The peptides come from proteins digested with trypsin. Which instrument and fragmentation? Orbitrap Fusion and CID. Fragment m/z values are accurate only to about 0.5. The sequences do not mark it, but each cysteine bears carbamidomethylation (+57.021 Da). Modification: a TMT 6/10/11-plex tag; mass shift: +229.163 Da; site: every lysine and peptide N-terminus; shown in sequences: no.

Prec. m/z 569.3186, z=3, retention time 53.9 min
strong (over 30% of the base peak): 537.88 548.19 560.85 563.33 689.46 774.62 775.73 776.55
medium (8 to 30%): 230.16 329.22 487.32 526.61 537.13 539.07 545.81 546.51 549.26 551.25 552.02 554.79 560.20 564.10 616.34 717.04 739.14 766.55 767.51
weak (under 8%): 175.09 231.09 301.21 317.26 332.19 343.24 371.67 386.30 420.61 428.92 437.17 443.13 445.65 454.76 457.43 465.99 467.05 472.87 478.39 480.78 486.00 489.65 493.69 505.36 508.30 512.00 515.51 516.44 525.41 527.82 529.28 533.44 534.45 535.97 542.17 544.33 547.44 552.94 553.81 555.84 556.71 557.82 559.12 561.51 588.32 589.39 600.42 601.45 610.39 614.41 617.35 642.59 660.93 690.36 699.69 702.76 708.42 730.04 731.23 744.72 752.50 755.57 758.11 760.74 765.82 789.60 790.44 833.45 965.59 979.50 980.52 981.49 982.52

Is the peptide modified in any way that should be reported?
No reportable modification.

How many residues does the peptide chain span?
Its length is 11 residues.

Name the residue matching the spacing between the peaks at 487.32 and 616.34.
Between the peaks lies a gap of 129.02, matching glutamate (E), for which the residue mass is 129.04.

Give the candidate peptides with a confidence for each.
VGTECGNQKVR (prob. 99%)

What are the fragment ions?
563.33 parent-H2O+++, 689.46 y10++, 766.55 b10++, 717.04 b9++, 545.81 y7++, 616.34 b4, 487.32 b3, 329.22 b1, 617.35 b4 13C, 175.09 y1, 833.45 b6, 386.30 b2

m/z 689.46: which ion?
Peak m/z 689.46 -> y10++: the last 10 residues (GTECGNQKVR), charge 2+.